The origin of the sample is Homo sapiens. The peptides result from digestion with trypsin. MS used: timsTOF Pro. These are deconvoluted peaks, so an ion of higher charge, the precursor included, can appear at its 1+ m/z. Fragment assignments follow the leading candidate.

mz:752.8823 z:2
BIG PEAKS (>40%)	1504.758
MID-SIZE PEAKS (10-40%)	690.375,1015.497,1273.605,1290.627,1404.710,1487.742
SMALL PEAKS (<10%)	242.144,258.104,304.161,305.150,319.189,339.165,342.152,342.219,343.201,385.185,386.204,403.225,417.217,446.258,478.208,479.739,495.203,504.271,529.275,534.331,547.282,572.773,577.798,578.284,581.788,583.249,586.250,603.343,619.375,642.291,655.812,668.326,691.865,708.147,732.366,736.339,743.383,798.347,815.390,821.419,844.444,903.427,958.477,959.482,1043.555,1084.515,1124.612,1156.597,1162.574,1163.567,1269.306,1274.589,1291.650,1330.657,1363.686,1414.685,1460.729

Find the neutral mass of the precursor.
Evaluating 2 × (m/z − 1.00728) gives 1503.750 Da.

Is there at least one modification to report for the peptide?
No modifications to list.

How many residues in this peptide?
A total of 13 residues.

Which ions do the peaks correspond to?
- 304.16: y2 +ER
- 403.23: y3 +V
- 504.27: y4 +T
- 603.34: y5 +V
- 690.38: y6 +S
- 821.42: y7 +M
- 958.48: y8 +H
- 479.74: y8 2+
- 1015.50: y9 +G
- 1162.57: y10 +F
- 581.79: y10 2+
- 1290.63: y11 +Q
- 343.20: b3 +TLQ
- 547.28: b5 +FG
- 815.39: b7 +HM
- 1330.66: b12
- 386.20: y3-NH3
- 572.77: y10-H2O 2+
- 1273.61: y11-NH3
- 529.28: b5-H2O
- 798.35: b7-NH3
- 1084.52: b10-H2O
- 1504.76: prec

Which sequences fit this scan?
  TLQFGHMSVTVER: 99%

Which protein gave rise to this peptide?
Laminin subunit alpha-5 (LAMA5, O15230), residues 2836 to 2848.

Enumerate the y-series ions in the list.
y2, y3, y4, y5, y6, y7, y8, y9, y10 and y11.